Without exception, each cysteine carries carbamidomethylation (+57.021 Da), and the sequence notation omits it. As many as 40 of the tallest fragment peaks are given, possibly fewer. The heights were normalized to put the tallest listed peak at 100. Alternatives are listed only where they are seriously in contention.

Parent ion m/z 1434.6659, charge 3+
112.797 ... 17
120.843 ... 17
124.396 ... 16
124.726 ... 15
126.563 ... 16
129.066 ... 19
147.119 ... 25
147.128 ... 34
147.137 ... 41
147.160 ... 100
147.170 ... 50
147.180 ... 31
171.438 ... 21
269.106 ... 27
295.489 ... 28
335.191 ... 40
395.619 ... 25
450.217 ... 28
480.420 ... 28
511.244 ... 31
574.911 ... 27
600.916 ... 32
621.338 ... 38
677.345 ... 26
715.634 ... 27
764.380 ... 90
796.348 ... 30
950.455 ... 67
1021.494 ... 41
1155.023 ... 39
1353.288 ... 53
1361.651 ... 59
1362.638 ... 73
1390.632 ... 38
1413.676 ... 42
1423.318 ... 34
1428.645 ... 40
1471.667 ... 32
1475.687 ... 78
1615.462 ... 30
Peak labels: y3 +TSK at 335.191 | y4 +D at 450.217 | y6 +NI at 677.345 | y7 +S at 764.380 | y8 +W at 950.455 | y9 +A at 1021.494 | y12 +GPW at 1361.651 | y13 +N at 1475.687 | y37 3+ at 1353.288 | b4 at 511.244
Putative IDs:
1. NKHMNADTDYSIAEAAFNKGETAMTINGPWAWSNIDTSK via the M+2 peak (prob. 0.70)
2. NKHMN[+0.9840]ADTDYSIAEAAFNKGETAMTINGPWAWSNIDTSK via the M+1 peak (prob. 0.15)
3. something else (prob. 0.15)
A deamidated peptide is hard to tell from a heavier isotope of the unmodified one.
Protein: Maltose/maltodextrin-binding periplasmic protein (malE, P0AEX9)
Residues: 227-265
Taxon: Escherichia coli
Precursor neutral mass: 4300.976 Da (M+2 peak)

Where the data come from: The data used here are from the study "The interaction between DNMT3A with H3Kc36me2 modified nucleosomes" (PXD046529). The biological material was derived from Homo sapiens. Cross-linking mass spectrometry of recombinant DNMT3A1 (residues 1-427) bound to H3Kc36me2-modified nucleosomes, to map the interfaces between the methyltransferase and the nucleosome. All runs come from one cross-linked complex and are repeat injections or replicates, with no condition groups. Conditions of this sample: material: recombinant DNMT3A1 (1-427) in complex with H3Kc36me2 nucleosomes; treatment: EDC/sulfo-NHS cross-linking; extract: gel bands above DNMT3A1 1-427, tryptic digest. Enzyme: trypsin. Note that the instrument was Orbitrap Fusion Lumos.